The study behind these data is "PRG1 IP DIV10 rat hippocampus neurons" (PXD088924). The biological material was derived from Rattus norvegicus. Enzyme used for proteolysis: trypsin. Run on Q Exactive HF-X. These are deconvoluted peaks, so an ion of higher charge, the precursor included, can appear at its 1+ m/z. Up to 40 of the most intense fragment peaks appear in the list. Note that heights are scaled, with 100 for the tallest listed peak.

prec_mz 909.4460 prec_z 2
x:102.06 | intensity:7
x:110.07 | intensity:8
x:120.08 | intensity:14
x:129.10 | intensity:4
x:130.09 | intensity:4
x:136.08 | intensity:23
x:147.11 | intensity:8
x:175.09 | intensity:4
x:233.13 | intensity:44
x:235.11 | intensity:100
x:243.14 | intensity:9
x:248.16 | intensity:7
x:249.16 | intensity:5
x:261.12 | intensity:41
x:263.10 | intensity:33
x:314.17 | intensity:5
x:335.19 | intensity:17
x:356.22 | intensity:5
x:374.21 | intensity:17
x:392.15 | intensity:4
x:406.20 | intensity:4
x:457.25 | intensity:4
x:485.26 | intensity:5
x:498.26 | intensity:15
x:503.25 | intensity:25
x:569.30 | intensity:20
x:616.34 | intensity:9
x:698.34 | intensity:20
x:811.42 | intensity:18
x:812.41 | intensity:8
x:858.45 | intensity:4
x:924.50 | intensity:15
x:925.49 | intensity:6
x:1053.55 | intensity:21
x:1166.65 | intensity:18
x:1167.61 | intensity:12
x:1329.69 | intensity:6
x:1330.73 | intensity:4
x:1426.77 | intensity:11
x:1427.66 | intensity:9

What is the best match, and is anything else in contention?
DFEPYLEILEAYSTK
P(correct): 0.99

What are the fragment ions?
147.11 = y1 +K | 248.16 = y2 +T | 335.19 = y3 +S | 498.26 = y4 +Y | 569.30 = y5 +A | 698.34 = y6 +E | 811.42 = y7 +L | 924.50 = y8 +I | 1053.55 = y9 +E | 1166.65 = y10 +L | 1329.69 = y11 +Y | 1426.77 = y12 +P | 263.10 = b2 +DF | 392.15 = b3 +E | 129.10 = y1-H2O | 130.09 = y1-NH3 | 235.11 = a2 | 233.13 = internal PY-CO | 243.14 = internal LE | 261.12 = internal PY | 314.17 = internal LEA | 356.22 = internal LEI | 374.21 = internal PYL | 406.20 = internal YLE | 503.25 = internal EPYL | 616.34 = internal PYLEI | 102.06 = imm(E) | 120.08 = imm(F) | 136.08 = imm(Y)